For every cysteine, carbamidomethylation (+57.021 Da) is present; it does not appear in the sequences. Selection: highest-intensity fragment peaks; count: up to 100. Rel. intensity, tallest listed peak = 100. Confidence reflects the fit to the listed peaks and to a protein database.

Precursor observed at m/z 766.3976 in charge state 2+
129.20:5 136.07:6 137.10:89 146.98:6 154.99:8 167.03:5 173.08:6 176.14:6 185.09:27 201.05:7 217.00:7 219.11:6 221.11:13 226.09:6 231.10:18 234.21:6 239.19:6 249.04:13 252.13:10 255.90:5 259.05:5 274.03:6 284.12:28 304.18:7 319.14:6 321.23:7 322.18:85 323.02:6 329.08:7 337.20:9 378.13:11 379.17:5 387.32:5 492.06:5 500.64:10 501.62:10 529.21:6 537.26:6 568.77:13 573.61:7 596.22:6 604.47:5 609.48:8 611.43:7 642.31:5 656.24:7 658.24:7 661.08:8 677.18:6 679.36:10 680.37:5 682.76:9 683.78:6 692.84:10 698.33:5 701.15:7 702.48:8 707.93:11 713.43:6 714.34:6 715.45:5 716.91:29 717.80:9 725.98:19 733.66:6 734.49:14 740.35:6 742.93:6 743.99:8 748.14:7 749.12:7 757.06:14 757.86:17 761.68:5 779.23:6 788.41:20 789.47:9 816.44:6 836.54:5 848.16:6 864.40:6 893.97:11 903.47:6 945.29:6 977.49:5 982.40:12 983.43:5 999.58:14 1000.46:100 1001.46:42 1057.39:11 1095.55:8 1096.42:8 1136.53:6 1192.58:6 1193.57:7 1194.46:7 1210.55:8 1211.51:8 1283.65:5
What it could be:
1. FTFK(+8)PDTNK(+8)DHR(+10) (prob. 99%)
Elemental formula: C49[13C]18H100N12[15N]8O20; Precursor mass error: +1.1 ppm; Intensity explained: 40%
Annotated peaks:
m/z 1000.46: y8
m/z 322.18: y2
m/z 1001.46: y8 M+1
m/z 185.09: y1
m/z 788.41: y6
m/z 231.10: b2-H2O
m/z 249.04: b2
m/z 568.77: y9^2+
m/z 221.11: a2
m/z 982.40: y8-H2O
m/z 378.13: b3-H2O
m/z 692.84: y11^2+
m/z 500.64: y8^2+
m/z 789.47: y6 M+1
m/z 1210.55: b10
m/z 1095.55: b9
m/z 304.18: y2-H2O
m/z 1193.57: b10-NH3
m/z 611.43: b5-H2O
m/z 1192.58: b10-H2O
m/z 1136.53: y9
m/z 903.47: y7
m/z 1283.65: y10
m/z 642.31: y10^2+

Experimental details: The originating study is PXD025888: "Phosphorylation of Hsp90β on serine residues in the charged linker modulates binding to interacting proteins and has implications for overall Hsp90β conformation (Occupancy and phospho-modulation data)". Sampled organism(s): Homo sapiens. Mass spectrometer: Orbitrap Fusion. Fragment m/z values are accurate only to about 0.5.